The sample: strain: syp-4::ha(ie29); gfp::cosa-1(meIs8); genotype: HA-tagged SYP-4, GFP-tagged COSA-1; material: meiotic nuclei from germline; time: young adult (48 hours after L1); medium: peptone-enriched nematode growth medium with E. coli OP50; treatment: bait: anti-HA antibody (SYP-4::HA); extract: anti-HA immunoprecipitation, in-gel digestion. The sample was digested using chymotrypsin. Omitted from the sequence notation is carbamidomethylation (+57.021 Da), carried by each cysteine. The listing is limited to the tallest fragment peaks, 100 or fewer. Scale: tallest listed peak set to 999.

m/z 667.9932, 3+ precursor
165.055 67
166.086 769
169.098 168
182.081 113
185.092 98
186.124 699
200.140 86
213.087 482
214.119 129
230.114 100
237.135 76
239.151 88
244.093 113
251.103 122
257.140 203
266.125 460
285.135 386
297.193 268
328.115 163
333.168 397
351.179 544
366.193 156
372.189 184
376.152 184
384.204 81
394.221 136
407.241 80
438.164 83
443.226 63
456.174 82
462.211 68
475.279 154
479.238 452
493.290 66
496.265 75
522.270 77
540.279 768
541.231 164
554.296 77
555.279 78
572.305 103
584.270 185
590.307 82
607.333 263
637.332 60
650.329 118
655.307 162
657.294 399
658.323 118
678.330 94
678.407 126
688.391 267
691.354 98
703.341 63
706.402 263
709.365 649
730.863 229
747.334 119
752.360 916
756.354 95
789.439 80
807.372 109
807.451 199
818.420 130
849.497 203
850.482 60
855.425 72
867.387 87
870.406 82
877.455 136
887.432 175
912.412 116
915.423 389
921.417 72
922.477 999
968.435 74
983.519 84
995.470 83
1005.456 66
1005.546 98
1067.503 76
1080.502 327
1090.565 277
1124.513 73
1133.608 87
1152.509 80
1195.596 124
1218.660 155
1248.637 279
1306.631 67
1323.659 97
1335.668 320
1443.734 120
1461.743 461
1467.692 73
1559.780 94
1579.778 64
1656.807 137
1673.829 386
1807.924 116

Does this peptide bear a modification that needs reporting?
Modifications to report: none.

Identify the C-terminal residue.
Phenylalanine, F.

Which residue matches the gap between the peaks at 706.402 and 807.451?
The separation is 101.049, consistent with threonine (T) at residue mass 101.048.

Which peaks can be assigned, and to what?
y1 = 166.086 | a2 = 186.124 | b2 = 214.119 | internal PAK = 297.193 | internal DPD = 328.115 | b3-H2O = 333.168 | b3 = 351.179 | internal KQD = 372.189 | internal PDY = 376.152 | internal HQK = 394.221 | internal AKQD = 443.226 | internal QDPD = 456.174 | b4-NH3 = 462.211 | b4 = 479.238 | internal VHQK = 493.290 | internal PAKQD = 540.279 | y4 = 541.231 | b5-NH3 = 590.307 | b5 = 607.333 | internal PAKQDP = 637.332 | a6 = 678.407 | b6-H2O = 688.391 | b6 = 706.402 | b7-H2O = 789.439 | b7 = 807.451 | y7 = 912.412 | b8 = 922.477 | y9 = 1080.502 | b10 = 1090.565 | b11 = 1218.660 | b13-H2O = 1443.734 | b13 = 1461.743 | b15-NH3 = 1656.807 | b15 = 1673.829

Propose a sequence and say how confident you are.
NVHQKVTDPAKQDPDYF
Match probability: 99%

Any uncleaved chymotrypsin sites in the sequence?
Cleavage was missed after Y16, for a total of 1.

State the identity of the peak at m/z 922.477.
m/z 922.477 represents b8, namely the first 8 residues (NVHQKVTD), charge 1+.